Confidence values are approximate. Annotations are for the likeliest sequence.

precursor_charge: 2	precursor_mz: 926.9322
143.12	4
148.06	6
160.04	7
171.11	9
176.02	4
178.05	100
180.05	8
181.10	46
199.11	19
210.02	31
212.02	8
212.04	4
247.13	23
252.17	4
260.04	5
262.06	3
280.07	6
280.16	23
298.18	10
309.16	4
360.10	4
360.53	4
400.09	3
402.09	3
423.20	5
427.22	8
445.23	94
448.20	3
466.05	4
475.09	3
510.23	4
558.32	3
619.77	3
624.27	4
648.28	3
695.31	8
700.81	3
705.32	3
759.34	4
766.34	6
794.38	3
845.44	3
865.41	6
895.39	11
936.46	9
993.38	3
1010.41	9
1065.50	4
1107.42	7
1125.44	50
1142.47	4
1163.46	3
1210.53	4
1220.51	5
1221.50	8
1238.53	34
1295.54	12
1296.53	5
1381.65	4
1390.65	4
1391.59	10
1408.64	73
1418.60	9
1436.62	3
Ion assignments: y1 +E 148.06, y2 +V 247.13, y4 +PT 445.23, y5 +L 558.32, b2 +AV 171.11, b8 794.38, b9 +A 865.41, b10 +A 936.46, b11 +E 1065.50, b13 +DD 1295.54, b14 +L 1408.64, y4-18 427.22, b14-17 1391.59, a2 143.12, int. PTV-18 280.16, int. PTV 298.18, int. PPN 309.16, int. EDD 360.10, int. PPNN 423.20, int. PPNNS 510.23, int. PPNNSN 624.27
Possible peptides: {"AVPPNNSNAAEDDLPTVE": 0.99}
PTMs: none
Molecular formula: C77H121N21O32
Theoretical neutral mass: 1851.8487 Da
Cleavages seen: 9 of 17
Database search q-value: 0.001
From protein: Coagulation factor XIII A chain (F13A1, P00488)
Position in protein: 14-31
Protein's organism: Homo sapiens
Neutral mass: 1851.850 Da

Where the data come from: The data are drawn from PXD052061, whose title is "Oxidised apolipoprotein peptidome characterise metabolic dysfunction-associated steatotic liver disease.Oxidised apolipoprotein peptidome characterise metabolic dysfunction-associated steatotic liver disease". Source organism: Homo sapiens. Conditions of this sample: material: serum. The peptides were analyzed without enzymatic digestion. Measurements were performed with Q Exactive as the instrument.